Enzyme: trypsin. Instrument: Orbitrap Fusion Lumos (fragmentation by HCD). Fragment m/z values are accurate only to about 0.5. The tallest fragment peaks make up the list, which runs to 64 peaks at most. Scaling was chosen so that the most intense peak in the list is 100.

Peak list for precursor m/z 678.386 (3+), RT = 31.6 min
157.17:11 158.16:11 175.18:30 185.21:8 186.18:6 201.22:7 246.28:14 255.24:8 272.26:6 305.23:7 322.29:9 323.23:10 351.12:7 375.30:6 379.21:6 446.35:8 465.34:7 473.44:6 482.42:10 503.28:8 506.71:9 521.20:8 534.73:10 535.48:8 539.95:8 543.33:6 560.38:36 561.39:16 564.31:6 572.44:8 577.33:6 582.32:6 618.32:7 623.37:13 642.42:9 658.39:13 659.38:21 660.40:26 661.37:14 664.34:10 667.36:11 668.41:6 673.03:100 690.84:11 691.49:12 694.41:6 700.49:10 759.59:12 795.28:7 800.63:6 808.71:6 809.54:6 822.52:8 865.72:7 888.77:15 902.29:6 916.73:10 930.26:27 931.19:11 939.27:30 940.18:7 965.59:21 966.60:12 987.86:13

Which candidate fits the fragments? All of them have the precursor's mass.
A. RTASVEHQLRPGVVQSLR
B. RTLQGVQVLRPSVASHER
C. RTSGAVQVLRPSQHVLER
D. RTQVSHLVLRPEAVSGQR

The answer is RTSGAVQVLRPSQHVLER, option C. Matched fragment ions of the b and y series: 11 for A, 7 for B, 18 for C and 7 for D.

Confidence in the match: 0.99
Fragment ions:
m/z 175.18: y1 +R
m/z 965.59: y8
m/z 667.36: y11++ +VLR
m/z 888.77: y16++
m/z 939.27: y17++ +T
m/z 473.44: b5
m/z 572.44: b6 +V
m/z 700.49: b7 +Q
m/z 534.73: b10++ +VLR
m/z 690.84: b13++ +PSQ
m/z 759.59: b14++ +H
m/z 865.72: b16++ +VL
m/z 157.17: y1-H2O
m/z 930.26: b17++ or y17-H2O++
m/z 966.60: y8 iso1